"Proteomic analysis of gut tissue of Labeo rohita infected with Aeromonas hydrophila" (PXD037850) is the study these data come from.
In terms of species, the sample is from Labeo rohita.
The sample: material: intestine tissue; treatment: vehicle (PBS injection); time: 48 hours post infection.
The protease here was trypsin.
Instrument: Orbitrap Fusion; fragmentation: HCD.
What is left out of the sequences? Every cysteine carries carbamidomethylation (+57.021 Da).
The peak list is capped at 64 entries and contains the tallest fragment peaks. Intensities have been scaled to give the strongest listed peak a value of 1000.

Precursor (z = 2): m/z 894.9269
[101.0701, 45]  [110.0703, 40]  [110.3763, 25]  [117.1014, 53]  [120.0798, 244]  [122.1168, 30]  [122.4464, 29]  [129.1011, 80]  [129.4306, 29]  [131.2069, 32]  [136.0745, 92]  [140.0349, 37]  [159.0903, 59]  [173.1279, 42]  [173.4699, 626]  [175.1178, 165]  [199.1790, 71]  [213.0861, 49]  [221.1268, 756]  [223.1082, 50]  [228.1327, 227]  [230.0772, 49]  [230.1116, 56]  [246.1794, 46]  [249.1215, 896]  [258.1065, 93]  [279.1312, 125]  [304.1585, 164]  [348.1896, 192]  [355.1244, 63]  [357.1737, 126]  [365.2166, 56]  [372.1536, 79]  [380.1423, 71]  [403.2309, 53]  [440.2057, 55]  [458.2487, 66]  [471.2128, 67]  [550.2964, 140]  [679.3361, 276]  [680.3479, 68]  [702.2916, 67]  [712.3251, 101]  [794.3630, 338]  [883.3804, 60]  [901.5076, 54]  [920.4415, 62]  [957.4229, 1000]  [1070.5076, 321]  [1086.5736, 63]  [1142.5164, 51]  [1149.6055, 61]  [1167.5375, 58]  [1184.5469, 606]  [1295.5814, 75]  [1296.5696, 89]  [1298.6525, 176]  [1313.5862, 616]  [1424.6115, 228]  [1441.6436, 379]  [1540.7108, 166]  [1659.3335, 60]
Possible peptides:
#1 TFVQENIYDEFVER (very high)
PTMs: none
Error: +1.5 ppm
Cleavages seen: 12 of 13
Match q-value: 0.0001
Residues the ladder does not order: T1-F2
What each peak is: 101.07 -> imm Q, 120.08 -> imm F, 136.07 -> imm Y, 175.12 -> y1, 221.13 -> a2, 228.13 -> internal VQ, 230.11 -> internal QE-CO, 249.12 -> b2, 258.11 -> internal QE, 304.16 -> y2, 348.19 -> b3, 357.17 -> internal VQE, 403.23 -> y3, 471.21 -> internal VQEN, 550.30 -> y4, 679.34 -> y5, 712.33 -> y11-H2O²⁺, 794.36 -> y6, 957.42 -> y7, 1070.51 -> y8, 1184.55 -> y9, 1295.58 -> y10-H2O, 1296.57 -> y10-NH3, 1313.59 -> y10, 1424.61 -> y11-NH3, 1441.64 -> y11, 1540.71 -> y12